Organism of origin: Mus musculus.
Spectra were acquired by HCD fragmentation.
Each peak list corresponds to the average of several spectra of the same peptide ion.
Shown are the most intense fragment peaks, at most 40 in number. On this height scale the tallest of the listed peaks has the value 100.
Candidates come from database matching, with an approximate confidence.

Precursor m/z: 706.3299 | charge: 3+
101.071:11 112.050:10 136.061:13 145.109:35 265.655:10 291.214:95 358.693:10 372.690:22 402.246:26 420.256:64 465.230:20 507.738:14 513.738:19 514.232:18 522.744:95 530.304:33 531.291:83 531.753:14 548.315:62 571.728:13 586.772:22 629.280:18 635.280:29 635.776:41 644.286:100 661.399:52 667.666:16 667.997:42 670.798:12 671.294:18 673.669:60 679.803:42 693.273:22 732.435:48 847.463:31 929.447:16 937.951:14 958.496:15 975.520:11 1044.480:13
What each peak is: y1 +K[iTRAQ4plex] (291.21); y2 +E (420.26); y3 +Q (548.32); y4 +I (661.40); y5 +A (732.44); y6 +D (847.46); y7 +Q (975.52); b9^2 (571.73); b11^2 +QD (693.27); y2-18 (402.25); y3-18 (530.30); y3-17 (531.29); y3-18^2 (265.66); y7-17 (958.50); b6-98^2 (372.69); b8-98 (929.45); b8-98^2 (465.23); b9-98 (1044.48); b9-98^2 (522.74); b10-98^2 (586.77); b11-98^2 (644.29); b12-98^2 (679.80); parent-98^3 (673.67); Imm-Q (101.07); cleaved tag (145.11)
Interpretation: [iTRAQ4plex]-S[Phospho]SSRAEANDQDAIQEK[iTRAQ4plex]
Match confidence: 0.45
Lower-ranked matches: [iTRAQ4plex]-SS[Phospho]SRAEANDQDAIQEK[iTRAQ4plex] 0.30; [iTRAQ4plex]-SSS[Phospho]RAEANDQDAIQEK[iTRAQ4plex] 0.25
These differ only in where the modification sits.
Protein match: Myotilin (Myot, Q9JIF9) | Position in protein: 229-244 | Species: Mus musculus